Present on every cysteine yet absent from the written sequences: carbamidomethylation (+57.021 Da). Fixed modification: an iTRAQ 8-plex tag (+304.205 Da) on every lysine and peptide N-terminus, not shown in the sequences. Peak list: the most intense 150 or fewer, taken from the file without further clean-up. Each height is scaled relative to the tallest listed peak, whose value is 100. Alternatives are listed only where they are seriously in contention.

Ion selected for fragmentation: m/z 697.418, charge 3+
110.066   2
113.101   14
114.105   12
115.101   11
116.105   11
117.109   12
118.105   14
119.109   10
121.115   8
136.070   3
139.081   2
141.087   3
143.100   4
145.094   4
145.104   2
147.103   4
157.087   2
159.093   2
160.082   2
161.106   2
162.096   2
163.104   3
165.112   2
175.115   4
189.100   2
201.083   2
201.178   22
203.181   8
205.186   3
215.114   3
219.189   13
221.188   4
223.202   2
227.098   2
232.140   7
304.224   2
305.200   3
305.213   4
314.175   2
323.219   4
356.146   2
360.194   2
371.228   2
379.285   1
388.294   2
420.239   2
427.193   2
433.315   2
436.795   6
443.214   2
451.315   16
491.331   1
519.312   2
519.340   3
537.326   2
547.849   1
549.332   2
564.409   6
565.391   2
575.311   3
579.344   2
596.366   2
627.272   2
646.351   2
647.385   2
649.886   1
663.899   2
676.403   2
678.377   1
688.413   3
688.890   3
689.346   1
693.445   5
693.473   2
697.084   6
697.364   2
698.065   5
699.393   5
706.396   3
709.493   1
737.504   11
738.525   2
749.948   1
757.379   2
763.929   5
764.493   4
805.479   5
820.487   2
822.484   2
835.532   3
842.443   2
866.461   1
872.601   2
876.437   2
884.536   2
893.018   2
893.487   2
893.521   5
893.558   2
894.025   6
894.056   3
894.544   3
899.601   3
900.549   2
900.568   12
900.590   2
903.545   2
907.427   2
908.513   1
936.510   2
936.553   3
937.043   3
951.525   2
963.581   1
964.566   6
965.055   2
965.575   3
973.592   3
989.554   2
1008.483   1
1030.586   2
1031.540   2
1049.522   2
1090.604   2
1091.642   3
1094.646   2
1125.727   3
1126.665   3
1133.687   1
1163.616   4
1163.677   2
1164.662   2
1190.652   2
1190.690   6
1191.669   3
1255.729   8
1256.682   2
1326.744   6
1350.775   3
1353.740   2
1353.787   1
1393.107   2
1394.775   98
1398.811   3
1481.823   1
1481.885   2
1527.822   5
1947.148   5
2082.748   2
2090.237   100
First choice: KYPEEAAELK
Est. probability: 0.99
Modifications: only the fixed ones
Theoretical neutral mass: 2089.2187 Da
Share of listed intensity explained: 38%
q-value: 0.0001
Fragment matches:
mz,ion
2090.237,precursor
451.315,y1
118.105,tag reporter
113.101,tag reporter
114.105,tag reporter
900.568,b2
117.109,tag reporter
737.504,b1
116.105,tag reporter
119.109,tag reporter
121.115,tag reporter
1255.729,b5
964.566,y6
564.409,y2
1326.744,b6
763.929,b8++
699.393,b7++
693.445,y3
305.213,intact tag
764.493,y4
1126.665,b4
835.532,y5
965.575,y6 isotope
1353.740,y9
1190.652,y8

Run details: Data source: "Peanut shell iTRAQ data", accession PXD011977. Sample source (organism): Arachis hypogaea. Conditions of this sample: run type: fraction series; material: shell; extract: high-pH reversed-phase peptide fraction; itraq channels: mixed treatment conditions. Proteins were digested with trypsin. Measured on TripleTOF 5600.